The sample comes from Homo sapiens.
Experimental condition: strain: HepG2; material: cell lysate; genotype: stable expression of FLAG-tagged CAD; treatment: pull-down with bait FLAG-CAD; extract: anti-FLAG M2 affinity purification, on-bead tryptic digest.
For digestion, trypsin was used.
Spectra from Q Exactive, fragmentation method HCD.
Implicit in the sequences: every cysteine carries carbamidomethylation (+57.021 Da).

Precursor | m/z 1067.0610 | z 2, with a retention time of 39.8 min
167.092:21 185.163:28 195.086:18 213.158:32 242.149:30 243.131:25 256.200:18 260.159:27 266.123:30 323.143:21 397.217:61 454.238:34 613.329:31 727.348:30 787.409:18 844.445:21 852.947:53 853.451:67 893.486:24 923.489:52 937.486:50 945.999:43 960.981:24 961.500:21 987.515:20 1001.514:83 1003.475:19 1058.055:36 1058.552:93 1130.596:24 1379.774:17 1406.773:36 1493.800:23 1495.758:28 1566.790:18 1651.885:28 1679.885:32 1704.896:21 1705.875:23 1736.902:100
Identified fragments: int(GH-CO) at 167.092, a(2) at 185.163, int(GH) at 195.086, b(2) at 213.158, y(2)-H2O at 242.149, y(2)-NH3 at 243.131, y(2) at 260.159, int(HQ) at 266.123, int(GHQ) at 323.143, y(3) at 397.217, y(4) at 454.238, y(6) at 727.348, y(15)-NH3^2 at 844.445, y(15)^2 at 852.947, y(15)^2 M+1 at 853.451, b(8) at 893.486, b(17)^2 at 937.486, y(17)^2 at 960.981, b(18)^2 at 1001.514, p-H2O^2 at 1058.055, p-NH3^2 at 1058.552, b(13) at 1406.773, y(13) at 1493.800, b(14) at 1566.790, a(15) at 1651.885, b(15) at 1679.885, y(15) at 1704.896, b(16) at 1736.902
Assignment: VLSEPNPRPVFGICLGHQL (0.99)
Chemical formula: C96H153N27O26S
Theoretical neutral mass: 2132.1201 Da
Share of listed intensity explained: 77%
Backbone bonds with an ion: 10 of 18
Precursor neutral mass: 2132.107 Da